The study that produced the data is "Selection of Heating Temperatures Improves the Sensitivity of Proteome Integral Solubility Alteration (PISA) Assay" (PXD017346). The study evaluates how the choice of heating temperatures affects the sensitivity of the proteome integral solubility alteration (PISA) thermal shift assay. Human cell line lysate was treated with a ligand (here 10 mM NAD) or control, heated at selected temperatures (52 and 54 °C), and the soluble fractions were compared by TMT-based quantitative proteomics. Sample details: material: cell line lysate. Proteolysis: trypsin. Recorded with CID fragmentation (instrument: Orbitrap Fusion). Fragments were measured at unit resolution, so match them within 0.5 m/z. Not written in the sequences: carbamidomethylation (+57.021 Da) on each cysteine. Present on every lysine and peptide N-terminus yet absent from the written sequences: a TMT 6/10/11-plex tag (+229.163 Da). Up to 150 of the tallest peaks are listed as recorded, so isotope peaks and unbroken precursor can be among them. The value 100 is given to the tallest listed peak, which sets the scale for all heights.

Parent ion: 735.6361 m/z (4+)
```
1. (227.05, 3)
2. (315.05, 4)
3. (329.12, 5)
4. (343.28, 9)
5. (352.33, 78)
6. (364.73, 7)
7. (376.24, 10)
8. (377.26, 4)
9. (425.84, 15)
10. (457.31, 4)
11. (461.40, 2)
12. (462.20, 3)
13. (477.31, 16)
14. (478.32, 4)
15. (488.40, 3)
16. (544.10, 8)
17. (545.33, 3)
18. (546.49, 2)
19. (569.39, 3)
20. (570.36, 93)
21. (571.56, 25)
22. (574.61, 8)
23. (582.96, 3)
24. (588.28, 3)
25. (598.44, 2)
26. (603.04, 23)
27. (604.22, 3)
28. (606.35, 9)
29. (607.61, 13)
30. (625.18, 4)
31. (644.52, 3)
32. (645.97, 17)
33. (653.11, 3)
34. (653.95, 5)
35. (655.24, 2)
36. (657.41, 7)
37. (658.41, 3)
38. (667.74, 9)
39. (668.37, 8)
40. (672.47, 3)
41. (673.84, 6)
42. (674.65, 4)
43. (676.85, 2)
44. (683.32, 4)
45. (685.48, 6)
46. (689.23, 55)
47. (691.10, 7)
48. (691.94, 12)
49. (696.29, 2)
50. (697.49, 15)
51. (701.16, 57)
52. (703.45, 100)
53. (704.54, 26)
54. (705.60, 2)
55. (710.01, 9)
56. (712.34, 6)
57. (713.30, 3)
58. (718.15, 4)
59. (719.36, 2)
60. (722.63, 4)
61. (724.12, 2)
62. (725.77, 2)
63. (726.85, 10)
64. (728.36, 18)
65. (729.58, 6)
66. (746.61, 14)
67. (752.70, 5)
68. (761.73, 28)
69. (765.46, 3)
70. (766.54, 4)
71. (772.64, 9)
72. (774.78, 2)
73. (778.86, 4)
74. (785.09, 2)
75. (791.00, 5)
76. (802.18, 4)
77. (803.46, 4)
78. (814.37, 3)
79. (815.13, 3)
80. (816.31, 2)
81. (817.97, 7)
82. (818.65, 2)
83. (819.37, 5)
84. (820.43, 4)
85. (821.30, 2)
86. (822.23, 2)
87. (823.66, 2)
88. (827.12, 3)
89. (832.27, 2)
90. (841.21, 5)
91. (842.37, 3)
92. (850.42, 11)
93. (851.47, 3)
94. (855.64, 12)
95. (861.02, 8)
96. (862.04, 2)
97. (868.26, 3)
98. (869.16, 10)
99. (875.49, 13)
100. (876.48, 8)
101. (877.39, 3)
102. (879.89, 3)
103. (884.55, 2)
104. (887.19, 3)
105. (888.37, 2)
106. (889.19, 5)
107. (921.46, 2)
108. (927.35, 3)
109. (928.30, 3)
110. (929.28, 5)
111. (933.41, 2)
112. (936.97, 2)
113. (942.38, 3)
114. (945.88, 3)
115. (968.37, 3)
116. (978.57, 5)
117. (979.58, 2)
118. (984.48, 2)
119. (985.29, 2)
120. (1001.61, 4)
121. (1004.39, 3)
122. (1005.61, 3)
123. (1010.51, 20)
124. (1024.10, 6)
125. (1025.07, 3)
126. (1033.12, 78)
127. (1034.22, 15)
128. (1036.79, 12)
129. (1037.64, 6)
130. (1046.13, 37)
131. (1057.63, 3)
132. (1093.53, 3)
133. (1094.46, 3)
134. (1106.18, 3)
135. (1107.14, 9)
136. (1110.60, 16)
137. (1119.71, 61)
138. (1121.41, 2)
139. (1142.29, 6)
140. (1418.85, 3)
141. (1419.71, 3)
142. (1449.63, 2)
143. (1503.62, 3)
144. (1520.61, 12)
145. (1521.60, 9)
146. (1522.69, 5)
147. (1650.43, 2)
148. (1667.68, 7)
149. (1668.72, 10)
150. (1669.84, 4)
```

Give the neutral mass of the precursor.
In daltons, 2938.515, from (m/z − 1.00728) × 4.

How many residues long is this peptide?
Its length is 21 residues.

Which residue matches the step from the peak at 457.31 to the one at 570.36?
Subtraction gives 113.05, which matches the residue mass of leucine or isoleucine (L/I) (113.08).

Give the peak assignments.
y1 +K = 376.24, y2 +T = 477.31, y3 +E = 606.35, y4 +P = 703.45, y4^2 = 352.33, y5 +F = 850.42, y5^2 = 425.84, y6 +A = 921.46, y11^2 = 761.73, y12^2 +I = 817.97, b2 +NL = 457.31, b3 +I = 570.36, b5 +PF = 814.37, b7 +DQ = 1057.63, b8^2 +M[Oxidation] = 603.04, b10 +TI = 1418.85, b10^2 = 710.01, b10-H2O^2 = 701.16, b16-H2O^2 = 1036.79, y2 iso1 = 478.32, y4 iso1 = 704.54, y5 iso1 = 851.47, b10 iso1 = 1419.71

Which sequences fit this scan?
NLIPFDQM[Oxidation]TIEDLNEAFPETK
Confidence in the match: confident

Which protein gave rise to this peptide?
ATP synthase peripheral stalk subunit d, mitochondrial (ATP5PD, O75947), residues 124 to 144.

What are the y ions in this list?
y1, y2, y3, y4, y5, y6, y11 and y12.

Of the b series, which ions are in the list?
b2, b3, b5, b7, b8 and b10.

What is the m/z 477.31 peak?
The peak at m/z 477.31 comes from y2, that is, the last 2 residues (TK), charge 1+.